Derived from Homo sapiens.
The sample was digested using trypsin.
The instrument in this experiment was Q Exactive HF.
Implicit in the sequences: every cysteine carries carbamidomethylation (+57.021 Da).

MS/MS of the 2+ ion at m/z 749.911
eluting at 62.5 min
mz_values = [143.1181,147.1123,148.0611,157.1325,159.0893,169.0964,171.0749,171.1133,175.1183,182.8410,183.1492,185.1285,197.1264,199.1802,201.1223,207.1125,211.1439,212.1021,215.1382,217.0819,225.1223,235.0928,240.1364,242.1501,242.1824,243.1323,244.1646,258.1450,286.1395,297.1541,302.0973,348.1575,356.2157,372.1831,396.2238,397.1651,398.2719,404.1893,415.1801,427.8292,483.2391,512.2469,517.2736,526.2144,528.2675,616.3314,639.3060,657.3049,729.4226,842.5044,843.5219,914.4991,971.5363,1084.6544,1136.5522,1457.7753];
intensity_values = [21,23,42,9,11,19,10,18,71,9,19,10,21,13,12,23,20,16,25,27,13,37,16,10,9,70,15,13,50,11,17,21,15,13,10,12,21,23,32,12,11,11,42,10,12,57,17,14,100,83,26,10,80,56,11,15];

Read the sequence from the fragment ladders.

Precursor at m/z 749.911 and 2+, hence neutral mass 1497.807 Da.

The y-ion series, read from the C-terminus, with a start of 19.018 (water plus a proton):
y1 175.1183: +156.1005 = R
y3 404.1893: +229.0710 = perhaps D + N (order unknown)
y4 517.2736: +113.0843 = L/I
y5 616.3314: +99.0578 = V
y6 729.4226: +113.0912 = L/I
y7 842.5044: +113.0818 = L/I
y8 971.5363: +129.0319 = E
From: last y ion; to: whole peptide (MH+); difference: 527.28 = a stretch that the mass alone does not identify

b ladder, starting at 1.007 for a proton, read from the N-terminus:
b? 286.1395: +285.1322 = perhaps E + R, or V + W (order unknown)
b? 415.1801: +129.0406 = E
b? 528.2675: +113.0874 = L/I
b? 657.3049: +129.0374 = E

From these steps alone: [285.1322]ELELLVL[229.0710]R. Any L could be I.

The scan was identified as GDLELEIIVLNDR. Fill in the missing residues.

285.1322 = GDL (calculated 285.132)
229.0710 = ND (calculated 229.070)
Peptide mass: 1497.804 Da (calculated).

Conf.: near certain
Interpreted peaks: 175.1183 y1 | 215.1382 internal-LE-CO | 225.1223 internal-LE-H2O | 243.1323 internal-LE | 258.1450 a3 | 286.1395 b3 | 356.2157 y6-H2O²⁺ | 397.1651 b4-H2O | 404.1893 y3 | 415.1801 b4 | 517.2736 y4 | 528.2675 b5 | 616.3314 y5 | 639.3060 b6-H2O | 657.3049 b6 | 729.4226 y6 | 842.5044 y7 | 971.5363 y8 | 1084.6544 y9